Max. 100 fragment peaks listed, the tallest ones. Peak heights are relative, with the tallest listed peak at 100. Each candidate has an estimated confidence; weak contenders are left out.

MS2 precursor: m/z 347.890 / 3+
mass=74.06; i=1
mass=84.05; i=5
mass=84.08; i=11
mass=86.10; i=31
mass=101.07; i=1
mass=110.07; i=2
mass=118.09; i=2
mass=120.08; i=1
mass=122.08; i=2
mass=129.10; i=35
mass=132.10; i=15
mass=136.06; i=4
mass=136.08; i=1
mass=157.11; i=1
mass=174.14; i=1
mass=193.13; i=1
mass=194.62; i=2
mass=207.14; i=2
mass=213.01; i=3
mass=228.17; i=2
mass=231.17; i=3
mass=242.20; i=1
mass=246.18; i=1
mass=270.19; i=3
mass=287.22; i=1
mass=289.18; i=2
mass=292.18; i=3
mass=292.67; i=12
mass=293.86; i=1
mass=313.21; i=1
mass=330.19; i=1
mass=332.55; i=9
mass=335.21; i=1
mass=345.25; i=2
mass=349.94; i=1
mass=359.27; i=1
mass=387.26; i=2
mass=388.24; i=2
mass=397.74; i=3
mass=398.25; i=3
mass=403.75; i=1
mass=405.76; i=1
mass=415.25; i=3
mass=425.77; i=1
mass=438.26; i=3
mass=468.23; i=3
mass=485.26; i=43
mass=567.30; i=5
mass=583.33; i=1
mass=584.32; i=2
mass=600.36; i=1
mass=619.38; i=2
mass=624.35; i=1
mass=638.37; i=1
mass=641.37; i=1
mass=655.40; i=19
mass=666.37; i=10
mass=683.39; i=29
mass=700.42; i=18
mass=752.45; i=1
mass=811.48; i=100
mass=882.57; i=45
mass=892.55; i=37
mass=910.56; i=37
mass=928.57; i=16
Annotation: 132.10 -> y1 | 231.17 -> y2 | 359.27 -> y3 | 313.21 -> b2 | 157.11 -> b2²⁺ | 485.26 -> b4 | 584.32 -> b5 | 292.67 -> b5²⁺ | 683.39 -> b6 | 811.48 -> b7 | 910.56 -> b8 | 655.40 -> y6-NH3 | 468.23 -> b4-NH3 | 567.30 -> b5-NH3 | 666.37 -> b6-NH3 | 397.74 -> b7-NH3²⁺ | 892.55 -> b8-H2O | 882.57 -> a8 | 228.17 -> internal-VK | 84.08 -> immonium K-NH3 | 86.10 -> immonium L/I
Best match: RRGDVVKVL
Chance of being right: 99%
PTMs: none; Molecular formula: C45H84N16O12; Matched intensity: 73%; Protein match: SH3 domain-containing protein 21 (SH3D21, A4FU49); Protein positions: 87-95; Taxon: Homo sapiens; Measured neutral mass: 1040.648 Da; Order not fixed by the main ion series: G3-D4

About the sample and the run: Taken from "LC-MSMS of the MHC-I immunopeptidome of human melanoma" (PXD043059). The sample was prepared from Homo sapiens. Experimental condition: extract: MHC class I immunoprecipitated peptides. Protease treatment was omitted before the peptides were measured. The instrument used was orbitrap.